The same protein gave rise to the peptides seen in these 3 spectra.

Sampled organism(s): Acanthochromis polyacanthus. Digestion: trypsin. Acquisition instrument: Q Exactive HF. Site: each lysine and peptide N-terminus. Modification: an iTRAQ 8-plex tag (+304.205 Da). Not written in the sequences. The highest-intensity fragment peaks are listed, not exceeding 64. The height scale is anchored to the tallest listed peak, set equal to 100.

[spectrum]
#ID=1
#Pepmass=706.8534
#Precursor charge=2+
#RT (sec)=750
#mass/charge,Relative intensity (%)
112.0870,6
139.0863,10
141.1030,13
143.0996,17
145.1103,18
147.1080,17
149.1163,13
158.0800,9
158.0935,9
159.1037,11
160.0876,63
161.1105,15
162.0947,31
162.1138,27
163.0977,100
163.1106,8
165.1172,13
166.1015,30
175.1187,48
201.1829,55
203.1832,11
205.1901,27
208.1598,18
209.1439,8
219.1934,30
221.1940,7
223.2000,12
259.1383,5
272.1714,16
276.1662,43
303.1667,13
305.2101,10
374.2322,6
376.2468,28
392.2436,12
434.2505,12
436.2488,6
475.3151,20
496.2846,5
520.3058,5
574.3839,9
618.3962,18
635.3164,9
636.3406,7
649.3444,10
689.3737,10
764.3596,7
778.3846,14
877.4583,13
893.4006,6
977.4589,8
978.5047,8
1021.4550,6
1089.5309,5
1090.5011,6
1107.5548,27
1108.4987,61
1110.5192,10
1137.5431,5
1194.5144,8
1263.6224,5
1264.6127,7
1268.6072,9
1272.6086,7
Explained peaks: 175.1187 -> y1; 276.1662 -> y2; 635.3164 -> y5; 764.3596 -> y6; 893.4006 -> y7; 1021.4550 -> y8; 392.2436 -> b1; 520.3058 -> b2; 649.3444 -> b3; 778.3846 -> b4; 877.4583 -> b5; 1137.5431 -> b7; 158.0935 -> y1-NH3; 259.1383 -> y2-NH3; 112.0870 -> R-NH3 immonium; 305.2101 -> intact tag
First choice: SQEEVMETR
How sure: 0.99

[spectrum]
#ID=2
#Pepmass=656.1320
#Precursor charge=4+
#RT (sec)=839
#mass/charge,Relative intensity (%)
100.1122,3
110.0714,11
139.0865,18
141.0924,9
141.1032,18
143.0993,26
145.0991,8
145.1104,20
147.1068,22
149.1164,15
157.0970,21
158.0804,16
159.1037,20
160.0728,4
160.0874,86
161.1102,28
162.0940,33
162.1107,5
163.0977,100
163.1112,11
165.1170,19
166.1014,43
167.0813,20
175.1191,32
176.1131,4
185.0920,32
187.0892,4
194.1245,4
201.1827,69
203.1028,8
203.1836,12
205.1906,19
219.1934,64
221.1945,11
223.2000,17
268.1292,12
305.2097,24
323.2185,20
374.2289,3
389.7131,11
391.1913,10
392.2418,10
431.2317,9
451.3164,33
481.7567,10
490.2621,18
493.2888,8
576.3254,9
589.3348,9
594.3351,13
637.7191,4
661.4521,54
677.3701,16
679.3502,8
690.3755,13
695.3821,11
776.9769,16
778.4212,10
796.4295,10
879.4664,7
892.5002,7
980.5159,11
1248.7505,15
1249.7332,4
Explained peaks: 451.3164 -> y1; 661.4521 -> y3; 776.9769 -> y9++; 392.2418 -> b1; 493.2888 -> b2; 594.3351 -> b3; 695.3821 -> b4; 796.4295 -> b5; 576.3254 -> b3-H2O; 677.3701 -> b4-H2O; 778.4212 -> b5-H2O; 879.4664 -> b6-H2O; 980.5159 -> b7-H2O; 305.2097 -> intact tag
First choice: STTTTTTAPSSTSKPLK
How sure: 0.99

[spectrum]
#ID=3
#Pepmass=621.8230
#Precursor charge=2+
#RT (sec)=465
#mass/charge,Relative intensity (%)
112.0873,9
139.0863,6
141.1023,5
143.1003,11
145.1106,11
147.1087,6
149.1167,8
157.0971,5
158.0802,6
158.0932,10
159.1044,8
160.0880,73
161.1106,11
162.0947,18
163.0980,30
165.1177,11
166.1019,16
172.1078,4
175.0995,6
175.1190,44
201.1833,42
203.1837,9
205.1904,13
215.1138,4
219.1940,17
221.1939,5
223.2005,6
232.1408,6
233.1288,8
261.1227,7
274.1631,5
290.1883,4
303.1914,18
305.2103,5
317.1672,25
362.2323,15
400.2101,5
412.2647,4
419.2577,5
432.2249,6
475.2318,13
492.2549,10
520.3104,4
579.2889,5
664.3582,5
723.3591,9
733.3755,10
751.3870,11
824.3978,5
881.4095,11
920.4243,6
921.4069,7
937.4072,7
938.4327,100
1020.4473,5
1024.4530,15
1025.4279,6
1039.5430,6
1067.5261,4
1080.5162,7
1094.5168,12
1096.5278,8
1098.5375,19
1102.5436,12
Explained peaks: 175.1190 -> y1; 232.1408 -> y2; 492.2549 -> y4; 579.2889 -> y5; 824.3978 -> y8; 881.4095 -> y9; 362.2323 -> b1; 419.2577 -> b2; 520.3104 -> b3; 664.3582 -> b5; 751.3870 -> b6; 158.0932 -> y1-NH3; 215.1138 -> y2-NH3; 475.2318 -> y4-NH3; 733.3755 -> b6-H2O; 112.0873 -> R-NH3 immonium; 305.2103 -> intact tag
First choice: GGTGSSPYGR
How sure: 0.99

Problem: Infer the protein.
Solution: Bassoon presynaptic cytomatrix protein (BSN, A0A3Q1ESJ5).